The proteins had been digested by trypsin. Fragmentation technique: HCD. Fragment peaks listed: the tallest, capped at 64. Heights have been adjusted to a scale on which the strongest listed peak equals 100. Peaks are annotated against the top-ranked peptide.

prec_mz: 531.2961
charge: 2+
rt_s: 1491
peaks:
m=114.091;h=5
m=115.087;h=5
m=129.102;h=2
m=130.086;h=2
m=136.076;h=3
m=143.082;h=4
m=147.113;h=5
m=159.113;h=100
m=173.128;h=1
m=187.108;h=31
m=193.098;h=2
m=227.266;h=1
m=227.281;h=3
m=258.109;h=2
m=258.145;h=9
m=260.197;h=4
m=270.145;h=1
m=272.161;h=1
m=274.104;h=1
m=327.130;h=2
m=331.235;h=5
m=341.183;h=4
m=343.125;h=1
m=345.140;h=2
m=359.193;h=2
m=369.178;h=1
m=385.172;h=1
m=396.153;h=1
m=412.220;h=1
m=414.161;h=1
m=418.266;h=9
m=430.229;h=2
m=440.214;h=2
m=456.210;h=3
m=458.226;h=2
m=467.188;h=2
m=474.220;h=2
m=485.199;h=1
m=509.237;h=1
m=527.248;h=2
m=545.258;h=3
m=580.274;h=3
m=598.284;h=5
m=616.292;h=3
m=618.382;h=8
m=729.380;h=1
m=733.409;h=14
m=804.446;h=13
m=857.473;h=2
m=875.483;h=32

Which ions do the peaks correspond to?
115.09 int(AA-CO) | 129.10 y1-H2O | 130.09 y1-NH3 | 143.08 int(AA) | 147.11 y1 | 159.11 a2 | 187.11 b2 | 258.11 int(AAD) | 258.15 b3 | 260.20 y2 | 272.16 int(LSA) | 274.10 int(ADS) | 331.24 y3 | 345.14 int(AADS) | 359.19 int(SLSA) | 418.27 y4 | 618.38 y6 | 733.41 y7 | 804.45 y8 | 857.47 y9-H2O | 875.48 y9

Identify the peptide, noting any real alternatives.
SVAADSLSAIK (0.99)

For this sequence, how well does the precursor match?
Error +1.1 ppm vs. calculated m/z 531.2955.

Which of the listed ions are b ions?
b2 and b3.

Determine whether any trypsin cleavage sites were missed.
No missed cleavages.